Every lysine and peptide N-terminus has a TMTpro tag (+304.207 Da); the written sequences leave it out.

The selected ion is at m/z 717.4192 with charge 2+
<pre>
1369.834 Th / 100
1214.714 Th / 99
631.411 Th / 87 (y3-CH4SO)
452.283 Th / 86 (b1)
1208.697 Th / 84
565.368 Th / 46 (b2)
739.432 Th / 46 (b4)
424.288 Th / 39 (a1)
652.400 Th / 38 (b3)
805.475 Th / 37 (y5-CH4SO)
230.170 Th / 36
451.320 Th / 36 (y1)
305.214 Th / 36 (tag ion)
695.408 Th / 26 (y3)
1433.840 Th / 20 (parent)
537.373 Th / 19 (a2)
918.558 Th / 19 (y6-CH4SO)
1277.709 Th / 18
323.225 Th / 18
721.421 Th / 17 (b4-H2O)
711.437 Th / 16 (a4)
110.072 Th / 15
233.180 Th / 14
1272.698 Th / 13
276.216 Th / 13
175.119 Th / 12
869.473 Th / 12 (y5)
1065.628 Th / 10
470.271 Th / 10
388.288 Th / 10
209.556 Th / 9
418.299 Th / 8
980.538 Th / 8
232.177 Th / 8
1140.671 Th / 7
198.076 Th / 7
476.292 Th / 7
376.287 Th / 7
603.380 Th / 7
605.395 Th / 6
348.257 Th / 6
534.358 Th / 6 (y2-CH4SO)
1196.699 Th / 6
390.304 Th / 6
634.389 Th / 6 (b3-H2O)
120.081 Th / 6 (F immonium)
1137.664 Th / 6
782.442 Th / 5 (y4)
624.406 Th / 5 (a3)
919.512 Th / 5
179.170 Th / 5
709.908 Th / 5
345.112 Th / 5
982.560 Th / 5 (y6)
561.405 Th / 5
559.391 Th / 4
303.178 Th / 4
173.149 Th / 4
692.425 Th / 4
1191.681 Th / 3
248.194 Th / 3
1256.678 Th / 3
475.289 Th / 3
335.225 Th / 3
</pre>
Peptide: FISSPM(ox)K - 98%
Calculated mass: 1432.8245 Da | Mass error: -0.5 ppm | Share of listed intensity explained: 50% | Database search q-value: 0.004 | Protein: Cation-independent mannose-6-phosphate receptor (IGF2R, P11717) | Taxon: Homo sapiens | Measured neutral mass: 1432.824 Da | Order not fixed by the main ion series: P5-M6

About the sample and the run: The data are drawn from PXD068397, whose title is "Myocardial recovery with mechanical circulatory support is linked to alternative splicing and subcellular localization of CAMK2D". Sample organism: Homo sapiens. The study seeks molecular signatures of myocardial recovery (reverse remodeling) after left ventricular assist device support in heart failure. Paired pre- and post-LVAD myocardial samples from responders and non-responders, plus non-failing control hearts, were profiled by RNA-seq and TMT proteomics and phosphoproteomics, with follow-up in rodent cardiomyocytes and engineered heart tissues. The proteins were cleaved with trypsin. Instrument: Q Exactive HF-X. Fragment peaks have been charge-reduced to 1+ wherever their charge could be determined.